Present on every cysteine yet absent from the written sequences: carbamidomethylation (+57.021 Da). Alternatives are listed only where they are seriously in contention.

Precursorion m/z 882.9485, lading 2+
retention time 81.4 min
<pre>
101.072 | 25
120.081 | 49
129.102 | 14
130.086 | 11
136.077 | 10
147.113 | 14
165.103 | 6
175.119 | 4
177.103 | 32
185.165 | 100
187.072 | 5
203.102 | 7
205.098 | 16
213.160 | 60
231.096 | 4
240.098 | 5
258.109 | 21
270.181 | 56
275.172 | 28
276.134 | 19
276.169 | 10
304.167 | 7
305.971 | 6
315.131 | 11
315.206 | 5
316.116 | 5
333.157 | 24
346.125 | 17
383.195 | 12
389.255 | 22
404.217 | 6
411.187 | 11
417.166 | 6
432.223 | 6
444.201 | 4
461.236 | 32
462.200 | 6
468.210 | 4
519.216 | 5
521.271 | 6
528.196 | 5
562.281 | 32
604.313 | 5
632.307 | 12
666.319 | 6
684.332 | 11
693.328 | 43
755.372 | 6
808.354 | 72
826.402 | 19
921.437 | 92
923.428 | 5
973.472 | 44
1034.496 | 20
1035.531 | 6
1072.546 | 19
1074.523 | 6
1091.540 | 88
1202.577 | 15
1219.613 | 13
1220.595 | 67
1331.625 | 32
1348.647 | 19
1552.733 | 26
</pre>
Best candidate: IVGFQEGIIDMTGEGAK (prob. 0.99)
PTMs: none
Molecular formula: C77H125N19O26S
Calculated monoisotopic mass: 1763.8764 Da
Error: +3.4 ppm
Bonds covered: 14 of 16
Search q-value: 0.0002
Taxon: Clostridioides difficile
Measured neutral mass: 1763.882 Da
Matched peaks: 147.113: y1, 275.172: y3, 404.217: y4, 461.236: y5, 562.281: y6, 693.328: y7, 808.354: y8, 921.437: y9, 1091.540: y11, 1220.595: y12, 1348.647: y13, 1552.733: y15, 826.402: y16(2+), 213.160: b2, 270.181: b3, 129.102: y1-H2O, 130.086: y1-NH3, 1074.523: y11-NH3, 1202.577: y12-H2O, 1331.625: y13-NH3, 666.319: y13-NH3(2+), 185.165: a2, 177.103: int(GF-CO), 187.072: int(EG), 205.098: int(GF), 240.098: int(QE-H2O), 258.109: int(QE), 276.134: int(FQ), 304.167: int(VGF), 315.131: int(QEG), 333.157: int(GFQ), 432.223: int(VGFQ), 462.200: int(GFQE), 101.072: imm Q, 120.081: imm F
Further peaks fit a co-eluting peptide: TEDAEFVFAAYGTTSR (2+), giving 175.119: y1, 231.096: b2, 346.125: b3, 417.166: b4, 521.271: y5, 684.332: y6, 755.372: y7, 973.472: y9, 1072.546: y10, 1219.613: y11

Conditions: Source organism: Clostridioides difficile 630. Sample conditions: strain: 630; material: spores; extract: total spore proteins, urea 8 M. Proteolytic enzyme: trypsin. Mass spectrometer: Q Exactive HF. Fragmentation method: HCD.